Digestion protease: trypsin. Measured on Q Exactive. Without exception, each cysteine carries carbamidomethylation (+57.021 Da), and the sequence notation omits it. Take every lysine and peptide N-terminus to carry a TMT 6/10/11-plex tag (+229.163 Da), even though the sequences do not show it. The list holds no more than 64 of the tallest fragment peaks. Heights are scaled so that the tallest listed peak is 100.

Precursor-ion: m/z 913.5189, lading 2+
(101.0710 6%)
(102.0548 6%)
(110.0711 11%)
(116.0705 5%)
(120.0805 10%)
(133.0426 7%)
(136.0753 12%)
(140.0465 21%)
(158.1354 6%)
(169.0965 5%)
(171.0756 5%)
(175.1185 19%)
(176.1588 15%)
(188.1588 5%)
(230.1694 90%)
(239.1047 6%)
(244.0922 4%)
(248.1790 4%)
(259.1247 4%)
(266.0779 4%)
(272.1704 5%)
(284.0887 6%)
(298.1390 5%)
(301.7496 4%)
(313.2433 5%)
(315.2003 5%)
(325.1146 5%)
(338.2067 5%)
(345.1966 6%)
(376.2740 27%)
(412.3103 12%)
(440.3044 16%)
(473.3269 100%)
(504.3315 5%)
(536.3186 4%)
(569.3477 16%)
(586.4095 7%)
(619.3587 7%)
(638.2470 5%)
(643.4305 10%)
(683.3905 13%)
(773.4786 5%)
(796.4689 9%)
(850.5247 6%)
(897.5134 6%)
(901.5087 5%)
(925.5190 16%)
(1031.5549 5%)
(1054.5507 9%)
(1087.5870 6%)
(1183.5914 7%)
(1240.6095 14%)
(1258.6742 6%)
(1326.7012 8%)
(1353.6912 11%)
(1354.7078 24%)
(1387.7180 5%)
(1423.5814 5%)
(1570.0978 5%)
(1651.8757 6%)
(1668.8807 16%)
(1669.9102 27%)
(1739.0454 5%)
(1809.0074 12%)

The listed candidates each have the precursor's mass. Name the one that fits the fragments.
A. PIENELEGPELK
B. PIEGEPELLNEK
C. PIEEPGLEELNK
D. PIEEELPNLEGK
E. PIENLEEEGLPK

Option E. Ion matches (b and y): 7 for A, 5 for B, 3 for C, 3 for D and 14 for E.

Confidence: 99%
Matched peaks: 102.0548 [immonium E], 230.1694 [whole tag], 376.2740 [y1+], 412.3103 [a2+], 440.3044 [b2+], 473.3269 [y2+], 569.3477 [b3+], 586.4095 [y3+], 643.4305 [y4+], 683.3905 [b4+], 796.4689 [b5+], 897.5134 [a6+], 901.5087 [y6+], 925.5190 [b6+], 1054.5507 [b7+], 1183.5914 [b8+], 1240.6095 [b9+], 1353.6912 [b10+]